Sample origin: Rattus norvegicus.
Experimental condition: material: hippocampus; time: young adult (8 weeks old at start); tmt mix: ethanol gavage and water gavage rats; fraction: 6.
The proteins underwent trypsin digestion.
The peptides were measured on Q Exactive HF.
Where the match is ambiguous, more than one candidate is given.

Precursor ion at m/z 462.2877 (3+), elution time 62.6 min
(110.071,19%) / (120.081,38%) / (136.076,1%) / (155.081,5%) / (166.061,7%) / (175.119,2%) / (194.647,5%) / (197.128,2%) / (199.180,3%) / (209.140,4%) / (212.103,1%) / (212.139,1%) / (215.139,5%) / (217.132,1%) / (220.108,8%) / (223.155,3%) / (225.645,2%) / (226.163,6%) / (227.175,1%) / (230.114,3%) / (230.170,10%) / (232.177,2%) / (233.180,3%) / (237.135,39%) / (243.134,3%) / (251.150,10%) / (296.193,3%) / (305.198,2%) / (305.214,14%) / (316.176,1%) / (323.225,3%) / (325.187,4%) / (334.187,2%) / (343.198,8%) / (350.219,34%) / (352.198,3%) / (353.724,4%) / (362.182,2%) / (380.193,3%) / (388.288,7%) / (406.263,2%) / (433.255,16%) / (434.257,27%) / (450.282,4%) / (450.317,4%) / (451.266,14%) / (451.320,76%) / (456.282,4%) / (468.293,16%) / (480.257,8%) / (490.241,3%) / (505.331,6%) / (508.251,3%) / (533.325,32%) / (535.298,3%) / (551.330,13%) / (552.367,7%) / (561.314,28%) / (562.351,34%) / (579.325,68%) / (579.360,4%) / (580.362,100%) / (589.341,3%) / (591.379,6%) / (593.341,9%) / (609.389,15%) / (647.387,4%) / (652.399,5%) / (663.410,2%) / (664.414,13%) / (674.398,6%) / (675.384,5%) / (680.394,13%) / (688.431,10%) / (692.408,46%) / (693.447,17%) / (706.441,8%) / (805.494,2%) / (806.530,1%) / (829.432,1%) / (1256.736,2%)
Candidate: VHLTQLLEK(+304.21)
Est. probability: 0.99
Mods: a TMTpro tag on K9
Molecular formula: C57[13C]7H110N14[15N]2O17
Mass error: +0.2 ppm
Explained intensity: 67%
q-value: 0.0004
Residues whose order the peaks leave open: V1-H2
Ions assigned: 110.071 = imm. H, 197.128 = int LT-H2O, 199.180 = int LL-CO, 209.140 = a2, 212.103 = int TQ-H2O, 215.139 = int LT, 217.132 = b4-H2O^2, 223.155 = int HL-CO, 226.163 = y1^2, 227.175 = int LL, 230.114 = int TQ, 237.135 = b2, 243.134 = int LE, 251.150 = int HL, 305.214 = whole tag, 325.187 = int LTQ-H2O, 334.187 = int HLT-H2O, 343.198 = int LTQ, 350.219 = b3, 352.198 = int HLT, 433.255 = b4-H2O, 451.266 = b4, 451.320 = y1, 456.282 = prec-H2O^3, 480.257 = int HLTQ, 551.330 = a5, 561.314 = b5-H2O, 562.351 = y2-H2O, 579.325 = b5, 580.362 = y2, 664.414 = a6, 674.398 = b6-H2O, 675.384 = b6-NH3, 692.408 = b6, 693.447 = y3, 805.494 = b7, 806.530 = y4